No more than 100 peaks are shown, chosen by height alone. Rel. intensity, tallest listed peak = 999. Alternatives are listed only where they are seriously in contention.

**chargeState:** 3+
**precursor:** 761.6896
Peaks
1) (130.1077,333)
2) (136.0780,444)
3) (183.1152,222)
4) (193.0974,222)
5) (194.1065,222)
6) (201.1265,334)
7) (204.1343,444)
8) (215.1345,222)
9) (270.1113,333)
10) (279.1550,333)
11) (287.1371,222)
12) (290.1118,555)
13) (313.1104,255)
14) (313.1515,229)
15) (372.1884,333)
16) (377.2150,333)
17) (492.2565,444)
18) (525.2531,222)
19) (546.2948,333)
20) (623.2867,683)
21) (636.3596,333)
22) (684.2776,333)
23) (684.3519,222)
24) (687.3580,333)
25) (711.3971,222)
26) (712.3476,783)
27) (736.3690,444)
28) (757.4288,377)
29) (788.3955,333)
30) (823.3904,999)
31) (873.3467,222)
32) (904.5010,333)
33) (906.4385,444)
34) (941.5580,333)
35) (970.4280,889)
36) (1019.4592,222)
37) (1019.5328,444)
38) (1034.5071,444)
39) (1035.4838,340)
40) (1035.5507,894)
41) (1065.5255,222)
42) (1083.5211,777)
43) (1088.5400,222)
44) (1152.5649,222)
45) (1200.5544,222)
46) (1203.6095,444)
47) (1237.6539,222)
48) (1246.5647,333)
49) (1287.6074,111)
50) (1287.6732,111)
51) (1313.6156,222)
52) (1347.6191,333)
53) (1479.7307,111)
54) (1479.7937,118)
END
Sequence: LDYAGSDLTTYLM[+15.9949]SLMNSSGK - 90%
Chemical formula: C97H155N23O36S2
Calculated mass: 2282.0447 Da
Intensity explained: 36%
Order not shown by the fragments: L1-T9, M16-S19, G20-K21
Annotated peaks:
| m/z | ion |
|---|---|
| 136.0780 | imm Y |
| 201.1265 | a2 |
| 204.1343 | y2 |
| 623.2867 | y6 |
| 736.3690 | y7 |
| 823.3904 | y8 |
| 906.4385 | y9-CH4SO |
| 970.4280 | y9 |
| 1019.4592 | b10-H2O |
| 1065.5255 | y10-H2O |
| 1083.5211 | y10 |
| 1200.5544 | b11 |
| 1246.5647 | y11 |
| 1313.6156 | b12 |
| 1347.6191 | y12 |

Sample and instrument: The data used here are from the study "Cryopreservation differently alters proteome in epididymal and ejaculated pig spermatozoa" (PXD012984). The sample material stems from Sus scrofa domesticus. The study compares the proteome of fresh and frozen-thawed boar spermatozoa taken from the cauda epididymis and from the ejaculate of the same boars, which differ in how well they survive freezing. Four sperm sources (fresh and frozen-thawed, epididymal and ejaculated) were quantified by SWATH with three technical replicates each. Sample details: material: spermatozoa. Peptides were produced with trypsin as the protease. Which instrument? TripleTOF 5600.